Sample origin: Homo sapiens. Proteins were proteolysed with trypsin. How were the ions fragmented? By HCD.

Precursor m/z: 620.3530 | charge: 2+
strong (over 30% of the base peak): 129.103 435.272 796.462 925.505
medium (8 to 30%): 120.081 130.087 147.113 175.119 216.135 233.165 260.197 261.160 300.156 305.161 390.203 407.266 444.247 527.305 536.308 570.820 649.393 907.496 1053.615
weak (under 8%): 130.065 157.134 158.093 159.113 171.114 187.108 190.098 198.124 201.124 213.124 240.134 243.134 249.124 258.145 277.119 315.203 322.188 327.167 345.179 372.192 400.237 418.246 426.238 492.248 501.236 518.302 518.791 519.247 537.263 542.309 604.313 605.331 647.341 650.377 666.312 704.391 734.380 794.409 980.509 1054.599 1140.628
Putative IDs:
1) VSKEFIEFLK (99%)
Modified residues: none
Share of listed intensity explained: 65%
Source protein: Rab5 GDP/GTP exchange factor (RABGEF1, Q9UJ41)
Residues: 138-147
Taxon: Homo sapiens
Annotation: y1 = 147.113; y2 = 260.197; y3 = 407.266; y4 = 536.308; y5 = 649.393; y6 = 796.462; y7 = 925.505; y8 2+ = 527.305; y9 = 1140.628; y9 2+ = 570.820; b2 = 187.108; b3 = 315.203; b4 = 444.247; b8 = 980.509; y1-H2O = 129.103; y1-NH3 = 130.087; y4-H2O = 518.302; y7-H2O = 907.496; y8-NH3 2+ = 518.791; b4-H2O = 426.238; a2 = 159.113; internal SK-H2O = 198.124; internal SK = 216.135; internal FI-CO = 233.165; internal KE-H2O = 240.134; internal IE = 243.134; internal EF-CO = 249.124; internal KE = 258.145; internal FI = 261.160; internal EF = 277.119; internal SKE-H2O = 327.167; internal SKE = 345.179; internal EFI-H2O = 372.192; internal EFI = 390.203; internal SKEF = 492.248; internal EFIE = 519.247; imm(F) = 120.081